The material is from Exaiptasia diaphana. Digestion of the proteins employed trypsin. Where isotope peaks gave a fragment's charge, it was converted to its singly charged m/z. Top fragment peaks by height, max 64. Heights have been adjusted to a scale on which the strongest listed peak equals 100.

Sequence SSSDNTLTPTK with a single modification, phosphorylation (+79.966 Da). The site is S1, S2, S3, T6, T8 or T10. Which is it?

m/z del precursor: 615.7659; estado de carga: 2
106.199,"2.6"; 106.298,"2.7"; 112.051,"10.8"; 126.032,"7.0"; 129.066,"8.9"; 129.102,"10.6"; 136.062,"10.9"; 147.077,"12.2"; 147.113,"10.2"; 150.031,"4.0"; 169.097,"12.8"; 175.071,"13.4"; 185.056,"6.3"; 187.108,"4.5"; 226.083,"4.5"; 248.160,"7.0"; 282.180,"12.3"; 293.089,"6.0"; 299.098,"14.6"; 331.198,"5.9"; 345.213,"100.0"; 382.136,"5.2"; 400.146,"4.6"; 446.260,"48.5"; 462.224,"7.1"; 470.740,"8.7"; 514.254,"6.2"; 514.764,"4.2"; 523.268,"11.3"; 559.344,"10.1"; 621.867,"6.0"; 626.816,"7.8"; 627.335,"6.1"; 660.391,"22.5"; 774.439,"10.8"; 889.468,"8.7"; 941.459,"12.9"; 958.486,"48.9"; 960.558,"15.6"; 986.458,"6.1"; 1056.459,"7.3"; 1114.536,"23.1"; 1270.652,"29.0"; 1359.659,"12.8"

Checked against b2 at 175.071 and y9 at 1056.459: S3 fits, no fit for S2. Compatible with b2 at 175.071 and y9 at 1056.459: S3. Not compatible: S1. When tested against y6 at 660.391, y7 at 774.439 and y8 at 889.468, the placement at S3 holds and the placement at T6 does not. Modified at S3: SSS(ph)DNTLTPTK.

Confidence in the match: very high, 99%
Marked peaks:
* 147.113 = y1
* 248.160 = y2
* 345.213 = y3
* 446.260 = y4
* 559.344 = y5
* 660.391 = y6
* 774.439 = y7
* 889.468 = y8
* 1056.459 = y9
* 175.071 = b2
* 129.102 = y1-H2O
* 958.486 = y9-H3PO4
* 147.077 = a2